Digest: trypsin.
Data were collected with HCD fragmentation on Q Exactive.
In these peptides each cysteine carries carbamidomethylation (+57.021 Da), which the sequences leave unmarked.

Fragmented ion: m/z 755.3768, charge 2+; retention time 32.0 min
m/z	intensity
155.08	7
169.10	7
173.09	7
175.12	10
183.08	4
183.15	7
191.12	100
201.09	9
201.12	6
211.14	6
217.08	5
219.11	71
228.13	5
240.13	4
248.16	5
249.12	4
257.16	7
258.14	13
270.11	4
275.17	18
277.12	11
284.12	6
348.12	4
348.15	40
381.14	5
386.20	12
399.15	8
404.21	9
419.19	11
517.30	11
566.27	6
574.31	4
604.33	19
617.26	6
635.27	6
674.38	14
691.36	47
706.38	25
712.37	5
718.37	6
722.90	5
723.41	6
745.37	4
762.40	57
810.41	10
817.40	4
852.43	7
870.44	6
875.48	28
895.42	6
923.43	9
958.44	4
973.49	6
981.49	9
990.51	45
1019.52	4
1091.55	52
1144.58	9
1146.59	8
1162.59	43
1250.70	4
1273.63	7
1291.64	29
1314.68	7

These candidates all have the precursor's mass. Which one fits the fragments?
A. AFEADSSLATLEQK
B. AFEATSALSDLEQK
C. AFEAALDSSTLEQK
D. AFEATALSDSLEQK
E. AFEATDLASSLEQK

Final answer: E, AFEATDLASSLEQK.

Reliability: 99%
Assignments:
- y2, 275.17
- y3, 404.21
- y4, 517.30
- y5, 604.33
- y6, 691.36
- y7, 762.40
- y8, 875.48
- y9, 990.51
- y10, 1091.55
- y11, 1162.59
- y12, 1291.64
- b2, 219.11
- b3, 348.15
- b4, 419.19
- b6, 635.27
- y2-H2O, 257.16
- y2-NH3, 258.14
- y3-H2O, 386.20
- y7-NH3, 745.37
- y11-H2O, 1144.58
- y12-H2O, 1273.63
- b6-H2O, 617.26
- a2, 191.12
- int. AT-H2O, 155.08
- int. AT, 173.09
- int. EA-H2O, 183.08
- int. EA, 201.09
- int. SL, 201.12
- int. TD, 217.08
- int. FE-CO, 249.12
- int. FE, 277.12